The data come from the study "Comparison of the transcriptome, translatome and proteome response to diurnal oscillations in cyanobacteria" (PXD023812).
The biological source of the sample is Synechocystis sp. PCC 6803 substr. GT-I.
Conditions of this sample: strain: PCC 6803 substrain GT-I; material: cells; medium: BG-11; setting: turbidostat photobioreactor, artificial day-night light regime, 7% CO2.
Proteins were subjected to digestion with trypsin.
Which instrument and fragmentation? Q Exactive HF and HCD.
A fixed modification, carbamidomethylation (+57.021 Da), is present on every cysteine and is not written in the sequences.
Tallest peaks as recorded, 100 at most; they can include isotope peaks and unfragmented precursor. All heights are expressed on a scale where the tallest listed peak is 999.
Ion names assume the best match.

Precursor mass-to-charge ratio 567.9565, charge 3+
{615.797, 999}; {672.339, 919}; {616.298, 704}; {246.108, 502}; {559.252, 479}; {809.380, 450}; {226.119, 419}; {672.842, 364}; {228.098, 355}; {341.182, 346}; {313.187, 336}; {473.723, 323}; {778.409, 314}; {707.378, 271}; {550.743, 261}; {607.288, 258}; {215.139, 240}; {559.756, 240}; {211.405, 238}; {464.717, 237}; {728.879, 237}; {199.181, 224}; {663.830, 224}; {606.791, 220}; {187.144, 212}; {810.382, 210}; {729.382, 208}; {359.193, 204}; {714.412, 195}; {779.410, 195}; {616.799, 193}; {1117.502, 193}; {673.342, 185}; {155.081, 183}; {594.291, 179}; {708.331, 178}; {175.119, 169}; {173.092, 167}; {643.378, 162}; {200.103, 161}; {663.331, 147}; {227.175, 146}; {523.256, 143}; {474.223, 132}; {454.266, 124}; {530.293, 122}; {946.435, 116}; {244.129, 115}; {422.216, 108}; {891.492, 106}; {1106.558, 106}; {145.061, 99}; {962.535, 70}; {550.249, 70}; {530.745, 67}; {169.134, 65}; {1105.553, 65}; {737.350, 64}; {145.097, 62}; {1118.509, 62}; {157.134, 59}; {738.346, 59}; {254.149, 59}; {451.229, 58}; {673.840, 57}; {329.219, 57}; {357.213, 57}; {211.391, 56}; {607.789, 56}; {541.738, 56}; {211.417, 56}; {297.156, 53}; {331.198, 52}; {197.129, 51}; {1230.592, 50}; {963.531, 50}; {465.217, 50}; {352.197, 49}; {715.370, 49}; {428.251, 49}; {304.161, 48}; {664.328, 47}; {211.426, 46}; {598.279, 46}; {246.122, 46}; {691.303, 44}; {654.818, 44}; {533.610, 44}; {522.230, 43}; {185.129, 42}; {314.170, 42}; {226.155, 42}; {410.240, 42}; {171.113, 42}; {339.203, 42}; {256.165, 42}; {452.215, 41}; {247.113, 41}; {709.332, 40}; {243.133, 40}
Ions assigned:
mz,ion
175.119,y1
304.161,y2
451.229,y3
226.119,y3 2+
708.331,y5
809.380,y6
946.435,y7
473.723,y7 2+
530.745,y8 2+
1117.502,y9
559.252,y9 2+
1230.592,y10
615.797,y10 2+
672.339,y11 2+
728.879,y12 2+
145.061,b2
246.108,b3
359.193,b4
691.303,y5-NH3
464.717,y7-H2O 2+
522.230,y8-NH3 2+
550.249,y9-H2O 2+
550.743,y9-NH3 2+
606.791,y10-H2O 2+
607.288,y10-NH3 2+
663.331,y11-H2O 2+
663.830,y11-NH3 2+
228.098,b3-H2O
341.182,b4-H2O
454.266,b5-H2O
331.198,a4
171.113,int LG
187.144,int TL-CO
197.129,int TL-H2O
199.181,int LI-CO
215.139,int TL
227.175,int LI
422.216,int LGNH
247.113,b3 isotope
465.217,y7-H2O 2+ isotope
474.223,y7 2+ isotope
559.756,y9 2+ isotope
607.789,y10-NH3 2+ isotope
616.298,y10 2+ isotope
616.799,y10 2+ 2nd isotope
664.328,y11-NH3 2+ isotope
672.842,y11 2+ isotope
673.342,y11 2+ 2nd isotope
673.840,y11 2+ 3rd isotope
709.332,y5 isotope
729.382,y12 2+ isotope
810.382,y6 isotope
1118.509,y9 isotope
Rank 1: SGTLILGNHTQEFER (99%)
Modified residues: none
Intensity explained: 71%
Cleavages seen: 12 of 14
Organism: Synechocystis sp.
Neutral mass: 1700.848 Da
Residues the ladder does not order: S1-G2, Q11-E12
Probable co-eluting peptide: ATALALAATGM[Oxidation]K (2+), giving b2 173.092, b3 244.129, b4 357.213, b5 428.251, y4 452.215, y5 523.256, y6 594.291, y7 707.378, y8 778.409, y9 891.492, y10 962.535